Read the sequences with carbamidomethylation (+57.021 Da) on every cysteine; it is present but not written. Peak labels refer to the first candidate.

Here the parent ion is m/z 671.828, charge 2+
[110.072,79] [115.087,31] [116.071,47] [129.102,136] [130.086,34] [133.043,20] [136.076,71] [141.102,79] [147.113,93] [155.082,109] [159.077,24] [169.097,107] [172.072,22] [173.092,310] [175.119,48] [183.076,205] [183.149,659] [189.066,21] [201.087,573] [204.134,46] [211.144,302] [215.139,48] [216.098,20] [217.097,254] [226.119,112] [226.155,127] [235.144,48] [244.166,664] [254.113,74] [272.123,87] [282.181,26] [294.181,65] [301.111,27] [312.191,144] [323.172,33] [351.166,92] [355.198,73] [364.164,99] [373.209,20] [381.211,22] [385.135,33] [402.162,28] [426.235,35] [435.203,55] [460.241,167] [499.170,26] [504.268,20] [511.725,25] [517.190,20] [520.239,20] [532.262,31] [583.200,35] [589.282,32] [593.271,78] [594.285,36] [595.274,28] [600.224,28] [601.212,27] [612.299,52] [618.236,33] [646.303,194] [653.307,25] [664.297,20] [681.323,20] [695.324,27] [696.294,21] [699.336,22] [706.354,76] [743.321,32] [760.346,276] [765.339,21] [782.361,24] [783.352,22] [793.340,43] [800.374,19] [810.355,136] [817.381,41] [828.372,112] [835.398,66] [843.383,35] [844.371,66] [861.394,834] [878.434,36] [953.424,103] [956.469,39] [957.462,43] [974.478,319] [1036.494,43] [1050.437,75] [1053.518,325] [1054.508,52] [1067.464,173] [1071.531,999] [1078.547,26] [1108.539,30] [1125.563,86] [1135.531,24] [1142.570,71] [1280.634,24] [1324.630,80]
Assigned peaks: y1 = 147.11 | y2 = 244.17 | y3 = 373.21 | y4 = 460.24 | y5 = 589.28 | y6 = 646.30 | y7 = 760.35 | y8 = 861.39 | y9 = 974.48 | y10 = 1071.53 | y11 = 1142.57 | b2 = 201.09 | b3 = 272.12 | y1-H2O = 129.10 | y1-NH3 = 130.09 | y2-H2O = 226.16 | y3-H2O = 355.20 | y7-NH3 = 743.32 | y8-H2O = 843.38 | y8-NH3 = 844.37 | y9-H2O = 956.47 | y10-H2O = 1053.52 | y10-NH3 = 1054.51 | b2-H2O = 183.08 | b3-H2O = 254.11 | b4-H2O = 351.17 | b10-NH3 = 953.42 | a2 = 173.09 | int. AP-CO = 141.10 | int. AP = 169.10 | int. NG = 172.07 | int. PL-CO = 183.15 | int. PL = 211.14 | int. LT = 215.14 | int. TN = 216.10 | int. APL = 282.18 | int. PLT-H2O = 294.18 | int. PLT = 312.19 | int. TNGE = 402.16 | int. PLTN = 426.24 | int. PLTNGE = 612.30
Proposed peptide: EAAPLTNGESEPK
Match probability: 0.99
Calculated mass: 1341.6412 Da
Explained intensity: 72%
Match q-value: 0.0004

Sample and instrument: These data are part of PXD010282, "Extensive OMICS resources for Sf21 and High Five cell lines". The study covers Spodoptera frugiperda and Trichoplusia ni. Recorded for this sample: strain: Sf21; material: cells; extract: tryptic peptides, high pH reversed-phase prefractionated; method: MaxQuant Andromeda peak list, HCD FTMS. The digesting enzyme was trypsin. Multiply charged fragments may be listed at their singly charged m/z, since the data were charge-deconvoluted.